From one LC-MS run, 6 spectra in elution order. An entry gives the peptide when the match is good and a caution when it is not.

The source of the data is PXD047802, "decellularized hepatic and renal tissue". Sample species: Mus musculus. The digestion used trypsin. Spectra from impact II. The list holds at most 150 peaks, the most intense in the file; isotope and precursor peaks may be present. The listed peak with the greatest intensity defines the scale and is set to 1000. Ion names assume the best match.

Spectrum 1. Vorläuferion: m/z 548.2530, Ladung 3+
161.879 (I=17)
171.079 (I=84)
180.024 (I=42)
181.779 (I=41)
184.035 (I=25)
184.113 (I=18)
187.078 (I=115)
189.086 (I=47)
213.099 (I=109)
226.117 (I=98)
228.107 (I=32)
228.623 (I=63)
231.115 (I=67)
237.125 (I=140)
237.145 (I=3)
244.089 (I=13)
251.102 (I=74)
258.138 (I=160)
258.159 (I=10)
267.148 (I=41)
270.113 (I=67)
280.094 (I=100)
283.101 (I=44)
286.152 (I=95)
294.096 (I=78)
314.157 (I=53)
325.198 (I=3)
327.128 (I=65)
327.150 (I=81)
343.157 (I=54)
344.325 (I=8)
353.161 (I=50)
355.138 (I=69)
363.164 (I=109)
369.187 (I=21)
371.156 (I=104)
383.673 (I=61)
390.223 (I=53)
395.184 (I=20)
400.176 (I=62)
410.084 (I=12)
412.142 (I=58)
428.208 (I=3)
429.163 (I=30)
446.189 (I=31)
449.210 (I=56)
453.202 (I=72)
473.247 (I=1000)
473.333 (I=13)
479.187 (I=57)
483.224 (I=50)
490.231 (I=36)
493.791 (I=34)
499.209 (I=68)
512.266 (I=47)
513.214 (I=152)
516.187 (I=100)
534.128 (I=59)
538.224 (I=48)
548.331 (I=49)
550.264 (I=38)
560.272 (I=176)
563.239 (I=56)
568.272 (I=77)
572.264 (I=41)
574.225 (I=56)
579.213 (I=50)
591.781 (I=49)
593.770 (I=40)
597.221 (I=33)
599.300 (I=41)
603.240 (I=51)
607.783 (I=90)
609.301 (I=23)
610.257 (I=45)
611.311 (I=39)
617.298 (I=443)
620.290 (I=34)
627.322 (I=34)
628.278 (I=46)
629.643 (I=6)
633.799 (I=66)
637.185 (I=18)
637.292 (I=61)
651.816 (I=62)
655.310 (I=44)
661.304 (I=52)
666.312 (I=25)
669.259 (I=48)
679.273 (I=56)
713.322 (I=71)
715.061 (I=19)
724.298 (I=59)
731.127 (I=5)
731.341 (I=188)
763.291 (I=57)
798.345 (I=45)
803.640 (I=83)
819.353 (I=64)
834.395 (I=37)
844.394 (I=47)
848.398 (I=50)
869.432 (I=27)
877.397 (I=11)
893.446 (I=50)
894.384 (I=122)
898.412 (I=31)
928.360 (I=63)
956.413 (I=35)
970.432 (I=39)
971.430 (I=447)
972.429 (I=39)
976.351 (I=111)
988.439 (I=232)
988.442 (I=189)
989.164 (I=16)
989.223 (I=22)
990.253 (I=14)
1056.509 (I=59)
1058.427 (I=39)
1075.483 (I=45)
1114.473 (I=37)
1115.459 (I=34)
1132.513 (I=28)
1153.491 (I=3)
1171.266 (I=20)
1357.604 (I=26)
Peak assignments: 226.117 -> int. GPA | 237.125 -> y(4)(2+) | 286.152 -> y(2)-NH3 | 343.157 -> b(4) | 473.247 -> y(4) | 550.264 -> b(7)-H2O | 560.272 -> y(5) | 568.272 -> b(7) | 599.300 -> y(6)-H2O | 617.298 -> y(6) | 637.292 -> b(8)-H2O | 655.310 -> b(8) | 713.322 -> y(7)-H2O | 731.341 -> y(7) | 894.384 -> b(11)-H2O | 970.432 -> y(10)-H2O | 971.430 -> y(10)-NH3 | 972.429 -> y(10)-NH3+i | 988.442 -> y(10) | 1058.427 -> y(11)-NH3 | 1075.483 -> y(11) | 1114.473 -> y(12)-H2O | 1115.459 -> y(12)-NH3 | 1132.513 -> y(12) | 1153.491 -> b(14)-NH3 | 1357.604 -> y(15)
Best hit: GEVGPAGSP[+15.9949]GSNGSP[+15.9949]GQR - likely

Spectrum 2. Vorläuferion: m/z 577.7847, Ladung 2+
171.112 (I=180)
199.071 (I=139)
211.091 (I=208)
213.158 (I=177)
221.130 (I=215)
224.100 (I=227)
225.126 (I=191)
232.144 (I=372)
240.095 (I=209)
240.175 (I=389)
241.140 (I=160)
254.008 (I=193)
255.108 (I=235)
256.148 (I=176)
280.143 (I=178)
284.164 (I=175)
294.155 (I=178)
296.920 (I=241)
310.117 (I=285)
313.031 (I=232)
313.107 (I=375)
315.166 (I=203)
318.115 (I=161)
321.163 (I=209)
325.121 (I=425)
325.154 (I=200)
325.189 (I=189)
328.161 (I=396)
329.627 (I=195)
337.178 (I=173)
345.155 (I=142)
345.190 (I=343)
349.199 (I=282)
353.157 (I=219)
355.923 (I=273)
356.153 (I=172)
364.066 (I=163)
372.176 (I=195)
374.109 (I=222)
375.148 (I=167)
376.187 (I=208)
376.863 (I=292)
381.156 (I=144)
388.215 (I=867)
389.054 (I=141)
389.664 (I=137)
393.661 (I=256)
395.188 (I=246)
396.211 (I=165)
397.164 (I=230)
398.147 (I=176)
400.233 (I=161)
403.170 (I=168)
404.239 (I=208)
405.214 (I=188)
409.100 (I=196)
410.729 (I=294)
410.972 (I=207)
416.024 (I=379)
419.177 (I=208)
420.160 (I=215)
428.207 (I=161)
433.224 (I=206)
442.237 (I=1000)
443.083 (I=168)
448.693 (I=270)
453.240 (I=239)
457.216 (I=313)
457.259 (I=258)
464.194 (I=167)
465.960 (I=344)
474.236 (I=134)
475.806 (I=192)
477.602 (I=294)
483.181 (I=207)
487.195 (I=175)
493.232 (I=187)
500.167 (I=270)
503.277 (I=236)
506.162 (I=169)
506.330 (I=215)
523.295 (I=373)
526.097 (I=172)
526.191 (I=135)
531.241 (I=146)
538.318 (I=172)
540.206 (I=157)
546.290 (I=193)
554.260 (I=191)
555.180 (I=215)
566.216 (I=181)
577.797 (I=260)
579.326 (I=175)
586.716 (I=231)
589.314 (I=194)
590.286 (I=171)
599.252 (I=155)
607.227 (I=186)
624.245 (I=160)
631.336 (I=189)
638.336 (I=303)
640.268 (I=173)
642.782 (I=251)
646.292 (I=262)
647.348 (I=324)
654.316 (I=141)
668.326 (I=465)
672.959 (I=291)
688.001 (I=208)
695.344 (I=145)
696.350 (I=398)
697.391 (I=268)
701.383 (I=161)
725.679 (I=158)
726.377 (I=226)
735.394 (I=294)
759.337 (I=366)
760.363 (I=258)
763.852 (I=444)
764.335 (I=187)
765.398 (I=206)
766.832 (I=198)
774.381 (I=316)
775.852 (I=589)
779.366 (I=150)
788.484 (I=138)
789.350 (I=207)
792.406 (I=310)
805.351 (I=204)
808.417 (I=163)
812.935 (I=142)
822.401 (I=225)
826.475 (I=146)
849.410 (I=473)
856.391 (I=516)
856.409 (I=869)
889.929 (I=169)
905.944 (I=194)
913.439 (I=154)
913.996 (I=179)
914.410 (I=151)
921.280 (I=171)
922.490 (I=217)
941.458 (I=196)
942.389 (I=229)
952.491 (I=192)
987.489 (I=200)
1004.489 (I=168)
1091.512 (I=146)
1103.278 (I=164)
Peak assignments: 171.112 -> b(2) | 442.237 -> y(4) | 448.693 -> y(9)-NH3(2+) | 646.292 -> y(6) | 695.344 -> y(7)-CH4SO | 759.337 -> y(7) | 849.410 -> y(9)-CH4SO | 856.391 -> y(8)
Best hit: GLAGPP[+15.9949]GM[+15.9949]P[+15.9949]GPR - unlikely

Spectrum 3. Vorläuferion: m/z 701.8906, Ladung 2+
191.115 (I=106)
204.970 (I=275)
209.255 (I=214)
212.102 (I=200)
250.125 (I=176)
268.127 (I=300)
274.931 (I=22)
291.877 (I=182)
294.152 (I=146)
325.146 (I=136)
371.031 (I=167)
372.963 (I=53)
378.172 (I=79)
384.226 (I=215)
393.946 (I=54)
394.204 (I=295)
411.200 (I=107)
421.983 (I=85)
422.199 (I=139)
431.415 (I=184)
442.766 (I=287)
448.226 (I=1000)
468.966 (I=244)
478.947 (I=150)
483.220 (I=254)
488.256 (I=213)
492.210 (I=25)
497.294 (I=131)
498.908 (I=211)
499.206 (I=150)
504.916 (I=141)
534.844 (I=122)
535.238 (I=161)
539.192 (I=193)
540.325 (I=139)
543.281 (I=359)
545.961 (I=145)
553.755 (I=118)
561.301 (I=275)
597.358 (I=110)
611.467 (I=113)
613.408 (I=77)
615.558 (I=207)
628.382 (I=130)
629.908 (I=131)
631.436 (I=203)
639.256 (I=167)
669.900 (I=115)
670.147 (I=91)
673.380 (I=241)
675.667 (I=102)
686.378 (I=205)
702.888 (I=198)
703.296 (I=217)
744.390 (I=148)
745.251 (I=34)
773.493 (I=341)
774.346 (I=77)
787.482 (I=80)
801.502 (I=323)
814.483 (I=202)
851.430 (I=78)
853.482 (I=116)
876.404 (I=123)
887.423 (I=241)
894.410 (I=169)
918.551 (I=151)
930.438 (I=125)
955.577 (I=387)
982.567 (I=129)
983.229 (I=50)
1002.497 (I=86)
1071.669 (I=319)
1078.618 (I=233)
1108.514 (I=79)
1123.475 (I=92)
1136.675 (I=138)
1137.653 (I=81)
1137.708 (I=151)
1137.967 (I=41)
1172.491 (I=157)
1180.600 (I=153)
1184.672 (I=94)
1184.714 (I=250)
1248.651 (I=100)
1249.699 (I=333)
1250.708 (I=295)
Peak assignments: 268.127 -> b(3) | 325.146 -> b(4) | 394.204 -> a(5) | 422.199 -> b(5) | 442.766 -> y(8)(2+) | 448.226 -> y(4) | 561.301 -> y(5) | 673.380 -> y(13)(2+) | 787.482 -> y(7) | 955.577 -> b(10) | 1078.618 -> y(10)
Best hit: GPP[+15.9949]GPPPLILP[+15.9949]GMK - possible or GPP[+15.9949]GPPPLILPGM[+15.9949]K - unlikely

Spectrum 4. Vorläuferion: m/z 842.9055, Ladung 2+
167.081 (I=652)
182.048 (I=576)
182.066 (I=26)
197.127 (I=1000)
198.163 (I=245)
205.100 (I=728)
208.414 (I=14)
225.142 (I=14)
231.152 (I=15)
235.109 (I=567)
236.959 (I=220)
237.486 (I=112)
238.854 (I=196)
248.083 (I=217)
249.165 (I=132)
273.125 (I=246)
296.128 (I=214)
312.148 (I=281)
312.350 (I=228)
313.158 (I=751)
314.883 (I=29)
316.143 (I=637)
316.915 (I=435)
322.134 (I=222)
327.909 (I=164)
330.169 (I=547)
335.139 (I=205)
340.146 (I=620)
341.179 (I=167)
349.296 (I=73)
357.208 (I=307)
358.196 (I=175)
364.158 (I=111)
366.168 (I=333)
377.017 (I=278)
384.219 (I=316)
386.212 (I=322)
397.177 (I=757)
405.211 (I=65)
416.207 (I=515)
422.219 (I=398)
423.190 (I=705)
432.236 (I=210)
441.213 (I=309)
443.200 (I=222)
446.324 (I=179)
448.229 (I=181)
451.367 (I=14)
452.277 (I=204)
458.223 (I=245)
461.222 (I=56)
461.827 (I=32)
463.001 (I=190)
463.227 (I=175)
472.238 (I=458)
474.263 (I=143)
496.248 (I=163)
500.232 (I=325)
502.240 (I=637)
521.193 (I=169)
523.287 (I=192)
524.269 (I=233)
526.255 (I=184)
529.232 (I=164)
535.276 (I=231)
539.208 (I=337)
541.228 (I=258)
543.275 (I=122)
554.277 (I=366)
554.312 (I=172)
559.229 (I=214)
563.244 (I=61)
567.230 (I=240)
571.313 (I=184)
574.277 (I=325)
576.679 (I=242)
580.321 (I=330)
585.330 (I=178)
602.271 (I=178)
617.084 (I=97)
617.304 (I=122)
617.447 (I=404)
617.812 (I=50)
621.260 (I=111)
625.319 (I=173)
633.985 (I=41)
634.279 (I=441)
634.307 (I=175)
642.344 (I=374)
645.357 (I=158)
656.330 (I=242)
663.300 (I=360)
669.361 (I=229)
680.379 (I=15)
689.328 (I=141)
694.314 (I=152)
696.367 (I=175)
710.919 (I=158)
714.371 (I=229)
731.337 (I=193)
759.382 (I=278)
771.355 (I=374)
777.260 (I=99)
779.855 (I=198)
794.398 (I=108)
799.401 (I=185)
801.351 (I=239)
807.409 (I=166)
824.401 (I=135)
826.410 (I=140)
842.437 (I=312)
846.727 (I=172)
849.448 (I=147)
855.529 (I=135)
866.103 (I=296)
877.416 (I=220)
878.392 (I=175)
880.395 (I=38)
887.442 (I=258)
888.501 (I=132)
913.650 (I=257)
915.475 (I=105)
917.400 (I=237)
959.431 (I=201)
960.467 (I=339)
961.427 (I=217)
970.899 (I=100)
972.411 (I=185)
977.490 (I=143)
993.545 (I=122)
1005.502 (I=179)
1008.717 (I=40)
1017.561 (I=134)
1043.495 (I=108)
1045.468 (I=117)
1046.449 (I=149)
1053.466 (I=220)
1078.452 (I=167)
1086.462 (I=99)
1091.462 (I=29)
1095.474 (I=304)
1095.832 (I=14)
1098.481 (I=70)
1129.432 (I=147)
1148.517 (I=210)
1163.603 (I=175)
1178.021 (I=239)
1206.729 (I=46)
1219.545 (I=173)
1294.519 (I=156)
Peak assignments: 296.128 -> y(2) | 397.177 -> y(3) | 458.223 -> b(4) | 496.248 -> y(4) | 571.313 -> b(5) | 625.319 -> b(6)-NH3 | 642.344 -> b(6) | 663.300 -> y(6)-NH3 | 696.367 -> b(7)-NH3 | 1005.502 -> b(9) | 1043.495 -> y(9)
Best hit: QIDTLAAEYPSVTNY - possible

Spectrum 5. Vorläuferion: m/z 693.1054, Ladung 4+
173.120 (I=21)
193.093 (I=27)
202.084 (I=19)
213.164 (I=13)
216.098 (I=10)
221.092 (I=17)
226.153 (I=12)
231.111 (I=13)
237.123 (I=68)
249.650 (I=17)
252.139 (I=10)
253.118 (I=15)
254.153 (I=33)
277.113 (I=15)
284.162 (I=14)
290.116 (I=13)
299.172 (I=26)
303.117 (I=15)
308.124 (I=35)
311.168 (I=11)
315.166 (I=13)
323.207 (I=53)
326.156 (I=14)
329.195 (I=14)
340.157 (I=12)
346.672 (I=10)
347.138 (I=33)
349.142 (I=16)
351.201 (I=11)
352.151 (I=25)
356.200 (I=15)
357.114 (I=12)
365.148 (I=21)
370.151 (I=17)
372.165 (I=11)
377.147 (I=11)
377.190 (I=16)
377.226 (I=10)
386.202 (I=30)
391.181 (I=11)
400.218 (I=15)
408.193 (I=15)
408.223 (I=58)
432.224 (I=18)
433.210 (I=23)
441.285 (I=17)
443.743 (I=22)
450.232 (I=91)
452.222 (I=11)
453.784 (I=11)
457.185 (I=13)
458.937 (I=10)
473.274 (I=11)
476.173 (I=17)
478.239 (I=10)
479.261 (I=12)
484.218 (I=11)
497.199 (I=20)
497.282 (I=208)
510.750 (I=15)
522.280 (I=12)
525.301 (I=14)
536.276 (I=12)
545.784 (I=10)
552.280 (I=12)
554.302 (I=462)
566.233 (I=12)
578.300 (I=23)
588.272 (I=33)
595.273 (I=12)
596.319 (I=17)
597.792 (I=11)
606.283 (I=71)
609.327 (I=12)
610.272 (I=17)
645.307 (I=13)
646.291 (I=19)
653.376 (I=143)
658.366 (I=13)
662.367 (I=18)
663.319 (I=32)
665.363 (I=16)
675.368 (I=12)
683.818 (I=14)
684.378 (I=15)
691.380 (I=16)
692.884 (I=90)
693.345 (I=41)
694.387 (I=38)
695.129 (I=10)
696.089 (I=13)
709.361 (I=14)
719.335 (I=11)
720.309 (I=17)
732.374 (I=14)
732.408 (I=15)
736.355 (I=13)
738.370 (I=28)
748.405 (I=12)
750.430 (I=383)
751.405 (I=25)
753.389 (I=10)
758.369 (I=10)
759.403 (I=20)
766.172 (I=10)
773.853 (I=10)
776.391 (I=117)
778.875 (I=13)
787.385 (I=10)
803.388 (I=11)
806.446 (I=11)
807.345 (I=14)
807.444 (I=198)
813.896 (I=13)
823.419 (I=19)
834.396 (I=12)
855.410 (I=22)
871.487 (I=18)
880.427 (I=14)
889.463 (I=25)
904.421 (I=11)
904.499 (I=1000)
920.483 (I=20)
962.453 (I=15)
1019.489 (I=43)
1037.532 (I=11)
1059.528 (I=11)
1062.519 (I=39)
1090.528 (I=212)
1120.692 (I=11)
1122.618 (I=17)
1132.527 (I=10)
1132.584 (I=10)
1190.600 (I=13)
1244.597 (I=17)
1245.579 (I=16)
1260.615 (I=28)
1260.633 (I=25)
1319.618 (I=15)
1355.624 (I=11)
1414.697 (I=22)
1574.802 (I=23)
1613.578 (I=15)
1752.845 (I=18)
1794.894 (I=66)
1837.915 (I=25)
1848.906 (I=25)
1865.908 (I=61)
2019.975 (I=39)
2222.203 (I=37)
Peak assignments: 193.093 -> a(2) | 221.092 -> b(2) | 284.162 -> int. GLP[+15.9949] | 290.116 -> b(3)-H2O | 299.172 -> int. GLQ | 308.124 -> b(3) | 311.168 -> int. GPVG | 329.195 -> y(3) | 347.138 -> b(4)-H2O | 351.201 -> int. PGPV | 365.148 -> b(4) | 386.202 -> int. SGLQ | 408.223 -> int. PGPVG | 450.232 -> a(5) | 478.239 -> b(5) | 479.261 -> int. PVGPAG | 497.282 -> y(5) | 525.301 -> int. P[+15.9949]GLAGL | 554.302 -> y(6) | 588.272 -> b(6)-H2O | 606.283 -> b(6) | 645.307 -> b(7)-H2O | 646.291 -> b(7)-NH3 | 653.376 -> y(7) | 663.319 -> b(7) | 750.430 -> y(8) | 758.369 -> b(8)-H2O | 776.391 -> b(8) | 807.444 -> y(9) | 904.499 -> y(10) | 1059.528 -> b(11) | 1794.894 -> b(19) | 1837.915 -> a(20) | 1848.906 -> b(20)-NH3 | 1865.908 -> b(20) | 2019.975 -> b(22)
Best hit: GYSGLQGLP[+15.9949]GLAGLHGDQGAPGPVGPAGPR - likely

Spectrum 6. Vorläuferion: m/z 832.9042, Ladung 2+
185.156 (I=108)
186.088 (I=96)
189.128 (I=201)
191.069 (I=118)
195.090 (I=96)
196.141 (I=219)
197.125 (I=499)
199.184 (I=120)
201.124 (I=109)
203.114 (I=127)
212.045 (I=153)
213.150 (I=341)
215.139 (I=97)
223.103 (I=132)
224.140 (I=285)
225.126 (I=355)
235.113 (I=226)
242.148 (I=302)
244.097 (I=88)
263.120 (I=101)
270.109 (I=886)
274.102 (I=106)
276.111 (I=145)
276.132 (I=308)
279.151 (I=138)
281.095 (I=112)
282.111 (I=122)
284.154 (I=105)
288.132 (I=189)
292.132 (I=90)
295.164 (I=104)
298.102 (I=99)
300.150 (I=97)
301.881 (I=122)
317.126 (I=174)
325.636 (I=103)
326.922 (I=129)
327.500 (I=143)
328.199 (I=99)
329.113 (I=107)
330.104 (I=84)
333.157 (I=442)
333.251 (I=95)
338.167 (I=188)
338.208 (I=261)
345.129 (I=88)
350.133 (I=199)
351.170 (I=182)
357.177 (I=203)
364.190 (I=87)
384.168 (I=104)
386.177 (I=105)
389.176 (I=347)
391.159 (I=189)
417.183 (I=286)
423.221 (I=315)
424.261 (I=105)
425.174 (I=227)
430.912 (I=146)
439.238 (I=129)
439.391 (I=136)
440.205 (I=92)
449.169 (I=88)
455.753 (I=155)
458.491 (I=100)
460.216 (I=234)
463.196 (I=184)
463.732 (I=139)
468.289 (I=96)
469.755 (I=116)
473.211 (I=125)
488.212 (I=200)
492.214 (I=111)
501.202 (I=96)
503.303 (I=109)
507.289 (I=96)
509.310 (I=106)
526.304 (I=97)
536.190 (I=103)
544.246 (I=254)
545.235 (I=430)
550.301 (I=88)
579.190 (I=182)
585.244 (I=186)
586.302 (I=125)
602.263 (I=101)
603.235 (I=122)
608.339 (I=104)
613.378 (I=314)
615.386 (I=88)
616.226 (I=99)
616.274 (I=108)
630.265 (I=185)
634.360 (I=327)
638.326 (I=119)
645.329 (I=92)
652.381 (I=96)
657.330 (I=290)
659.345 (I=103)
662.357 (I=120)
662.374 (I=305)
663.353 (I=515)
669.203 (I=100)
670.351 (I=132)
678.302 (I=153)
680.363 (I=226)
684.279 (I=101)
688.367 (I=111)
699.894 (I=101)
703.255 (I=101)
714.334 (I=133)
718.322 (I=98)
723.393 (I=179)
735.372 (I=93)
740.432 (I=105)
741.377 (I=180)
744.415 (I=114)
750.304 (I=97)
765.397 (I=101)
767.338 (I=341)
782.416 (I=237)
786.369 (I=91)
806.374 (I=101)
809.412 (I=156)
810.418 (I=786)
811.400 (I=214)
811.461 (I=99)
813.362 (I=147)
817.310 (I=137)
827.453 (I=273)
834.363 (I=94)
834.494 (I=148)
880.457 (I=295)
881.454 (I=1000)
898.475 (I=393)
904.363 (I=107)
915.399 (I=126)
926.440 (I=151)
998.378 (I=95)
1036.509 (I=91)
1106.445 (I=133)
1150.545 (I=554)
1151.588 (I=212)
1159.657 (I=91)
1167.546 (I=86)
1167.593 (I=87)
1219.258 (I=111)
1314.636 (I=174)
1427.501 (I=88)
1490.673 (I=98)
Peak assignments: 223.103 -> y(2) | 224.140 -> b(2)-H2O | 225.126 -> b(2)-NH3 | 242.148 -> b(2) | 270.109 -> int. PGD | 333.157 -> y(3)-H2O | 338.208 -> b(3)-NH3 | 351.170 -> y(3) | 391.159 -> int. DFQ | 424.261 -> b(4)-H2O | 473.211 -> int. STHF | 545.235 -> int. PGDFQ | 662.357 -> b(6)-H2O | 663.353 -> b(6)-NH3 | 680.363 -> b(6) | 750.304 -> y(7)-NH3 | 767.338 -> y(7) | 809.412 -> b(7)-H2O | 810.418 -> b(7)-NH3 | 827.453 -> b(7) | 880.457 -> b(8)-H2O | 881.454 -> b(8)-NH3 | 898.475 -> b(8) | 1150.545 -> b(11)-NH3 | 1167.593 -> b(11) | 1314.636 -> b(12)
Best hit: QLISTHFAPGDFQGF - possible